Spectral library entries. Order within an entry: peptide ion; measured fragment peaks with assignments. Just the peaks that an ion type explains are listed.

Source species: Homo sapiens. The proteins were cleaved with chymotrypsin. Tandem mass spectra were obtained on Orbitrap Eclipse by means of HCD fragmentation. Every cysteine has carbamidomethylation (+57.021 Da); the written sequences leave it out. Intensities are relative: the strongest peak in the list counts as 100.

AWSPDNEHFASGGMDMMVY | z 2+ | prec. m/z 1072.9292
159.091 73.0 imm W
182.081 37.3 y1
230.128 58.4 a2
258.124 100.0 b2
281.149 39.7 y2
345.155 36.7 b3
664.261 32.4 y12-H2O++
673.261 92.4 y12++
740.299 37.8 PDNEHF internal
801.820 29.3 b15++
937.375 29.8 b8
1084.448 28.5 b9
1155.476 48.1 b10
1602.633 54.7 b15
1603.628 60.5 b15 iso1
Reliability: very high, 99%

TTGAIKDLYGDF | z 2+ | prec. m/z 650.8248
120.080 61.2 imm F
136.075 31.0 imm Y
166.086 100.0 y1
173.055 13.0 GD internal
175.107 60.1 a2
185.092 14.2 b2-H2O
203.102 36.4 b2
242.113 15.1 b3-H2O
242.150 20.8 GAI internal
281.113 30.0 y2
331.162 21.3 b4
336.120 12.4 YGD internal
520.279 16.0 KDLY internal
687.368 14.3 b7
800.450 22.7 b8
857.409 30.3 y7
963.513 13.7 b9
970.492 14.1 y8
1098.546 42.3 y10
1135.560 25.9 b11
Reliability: very high, 99%